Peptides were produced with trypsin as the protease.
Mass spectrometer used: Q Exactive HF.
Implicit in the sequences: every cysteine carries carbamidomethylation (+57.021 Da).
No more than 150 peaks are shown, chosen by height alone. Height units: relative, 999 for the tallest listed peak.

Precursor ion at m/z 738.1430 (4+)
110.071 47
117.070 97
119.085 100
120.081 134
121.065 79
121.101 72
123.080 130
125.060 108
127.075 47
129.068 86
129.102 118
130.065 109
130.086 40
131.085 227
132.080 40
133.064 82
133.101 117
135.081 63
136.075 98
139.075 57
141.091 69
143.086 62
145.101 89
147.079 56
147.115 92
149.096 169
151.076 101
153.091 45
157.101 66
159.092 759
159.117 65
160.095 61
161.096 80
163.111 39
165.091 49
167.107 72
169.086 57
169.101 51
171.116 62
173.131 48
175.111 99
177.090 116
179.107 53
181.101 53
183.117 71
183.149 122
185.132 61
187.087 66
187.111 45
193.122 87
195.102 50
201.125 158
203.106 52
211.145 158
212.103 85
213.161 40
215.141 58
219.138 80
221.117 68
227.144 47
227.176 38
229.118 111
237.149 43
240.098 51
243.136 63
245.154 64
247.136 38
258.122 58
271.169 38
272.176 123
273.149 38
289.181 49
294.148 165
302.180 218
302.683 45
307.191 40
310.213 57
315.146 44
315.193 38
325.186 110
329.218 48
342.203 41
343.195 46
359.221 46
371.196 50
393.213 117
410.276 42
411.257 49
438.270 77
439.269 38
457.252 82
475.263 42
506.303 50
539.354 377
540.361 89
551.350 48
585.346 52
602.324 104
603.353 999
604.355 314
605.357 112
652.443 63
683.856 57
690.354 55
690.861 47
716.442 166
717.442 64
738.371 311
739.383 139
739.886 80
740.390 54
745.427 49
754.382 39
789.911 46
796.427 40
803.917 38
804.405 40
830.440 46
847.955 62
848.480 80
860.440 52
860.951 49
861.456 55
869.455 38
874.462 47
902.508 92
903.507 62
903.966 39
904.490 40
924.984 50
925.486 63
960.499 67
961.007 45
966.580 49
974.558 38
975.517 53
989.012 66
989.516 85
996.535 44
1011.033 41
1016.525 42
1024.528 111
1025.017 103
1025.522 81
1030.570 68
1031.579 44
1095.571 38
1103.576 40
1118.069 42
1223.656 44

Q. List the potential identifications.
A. LPNLLGHETM(ox)KEVLEQAGAWIPLVM(ox)K (99%)

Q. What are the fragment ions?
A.
y1 +K	147.115
y2 +M(ox)	294.148
y3 +V	393.213
y4 +L	506.303
y5 +P	603.353
y5 2+	302.180
y6 +I	716.442
y7 +W	902.508
y9 +GA	1030.570
b2 +LP	211.145
b3 +N	325.186
b4 +L	438.270
b5 +L	551.350
b7 +GH	745.427
b8 +E	874.462
b9 +T	975.517
b12 2+ +M(ox)KE	690.354
b14 2+ +VL	796.427
b16 2+ +EQ	924.984
b17 2+ +A	960.499
b18 2+ +G	989.012
b19 2+ +A	1024.528
y1-H2O	129.102
y1-NH3	130.086
y3-CH4SO	329.218
y5-CH4SO	539.354
y6-CH4SO	652.443
y9-CH4SO	966.580
a2	183.149
a4	410.276
a7	717.442
internal PLV	310.213
internal GAW	315.146
internal EVL	342.203
H immonium	110.071
W immonium	159.092
W immonium isotope	160.095
y5 2+ isotope	302.683
b4 isotope	439.269
y5-CH4SO isotope	540.361
y5 isotope	604.355
y5 2nd isotope	605.357
b12 2+ isotope	690.861
y7 isotope	903.507
b16 2+ isotope	925.486
b17 2+ isotope	961.007
b18 2+ isotope	989.516
y9 isotope	1031.579

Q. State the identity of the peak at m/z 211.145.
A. m/z 211.145 is b2: the first 2 residues (LP), charge 1+.

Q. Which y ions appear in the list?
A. y1, y2, y3, y4, y5, y6, y7 and y9.